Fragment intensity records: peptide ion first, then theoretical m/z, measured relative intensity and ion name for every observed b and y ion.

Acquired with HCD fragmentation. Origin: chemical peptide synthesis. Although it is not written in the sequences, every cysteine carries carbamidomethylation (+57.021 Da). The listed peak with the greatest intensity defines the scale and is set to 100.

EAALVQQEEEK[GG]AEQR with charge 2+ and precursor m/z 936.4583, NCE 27
(1600.792,5)[y12+] (1487.708,38)[y11+] (1440.697,3)[b12+] (1388.640,100)[y10+] (1369.659,5)[b11+] (1260.582,61)[y9+] (1132.523,50)[y8+] (1127.521,3)[b10+]
(1003.480,34)[y7+] (998.479,4)[b9+] (874.438,19)[y6+] (871.937,4)[y14++] (869.436,6)[b8+] (836.418,18)[y13++] (800.900,21)[y12++] (745.395,20)[y5+]
(744.358,22)[y11++] (740.394,6)[b7+] (694.824,13)[y10++] (630.794,2)[y9++] (612.335,7)[b6+] (503.257,32)[y4+] (484.277,25)[b5+] (432.220,18)[y3+]
(385.208,47)[b4+] (303.178,16)[y2+] (272.124,47)[b3+] (201.087,6)[b2+] (175.119,8)[y1+]

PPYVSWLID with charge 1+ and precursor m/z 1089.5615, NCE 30
(956.524,31)[b8+] (843.440,72)[b7+] (730.356,39)[b6+] (544.277,47)[b5+] (457.245,100)[b4+] (358.176,46)[b3+] (195.113,8)[b2+]

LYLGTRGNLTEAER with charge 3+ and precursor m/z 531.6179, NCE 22
(740.381,14)[y13++] (658.849,100)[y12++] (605.289,2)[y5+] (602.307,32)[y11++] (573.797,2)[y10++] (523.273,1)[y9++] (504.241,2)[y4+] (390.239,2)[b3+]
(277.155,20)[b2+]

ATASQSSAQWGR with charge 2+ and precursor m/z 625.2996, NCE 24
(1077.507,25)[y10+] (1018.459,6)[b10+] (1006.470,45)[y9+] (919.438,31)[y8+] (832.380,8)[b9+] (791.379,100)[y7+] (704.347,42)[y6+] (617.315,31)[y5+]
(589.781,10)[y11++] (546.278,23)[y4+] (539.257,22)[y10++] (503.739,17)[y9++] (460.223,8)[y8++] (459.220,15)[b5+] (418.220,33)[y3+] (331.161,15)[b4+]
(244.129,4)[b3+] (232.140,24)[y2+] (175.119,5)[y1+] (173.092,20)[b2+]

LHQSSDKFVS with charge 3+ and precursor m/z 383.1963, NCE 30
(943.463,2)[b8+] (796.395,14)[b7+] (682.341,1)[y6+] (668.300,18)[b6+] (595.309,5)[y5+] (553.273,4)[b5+] (521.769,2)[b9++] (480.282,5)[y4+]
(472.235,15)[b8++] (466.241,13)[b4+] (398.701,2)[b7++] (379.209,39)[b3+] (251.150,100)[b2+] (233.624,1)[b4++] (205.118,2)[y2+] (106.050,94)[y1+]

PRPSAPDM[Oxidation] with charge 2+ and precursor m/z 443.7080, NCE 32
(789.356,2)[y7+] (721.363,79)[b7+] (633.255,4)[y6+] (606.336,3)[b6+] (509.283,100)[b5+] (449.170,2)[y4+] (438.246,13)[b4+] (378.133,40)[y3+]
(361.185,10)[b7++] (303.672,4)[b6++] (281.080,19)[y2+] (254.161,41)[b2+] (166.053,57)[y1+]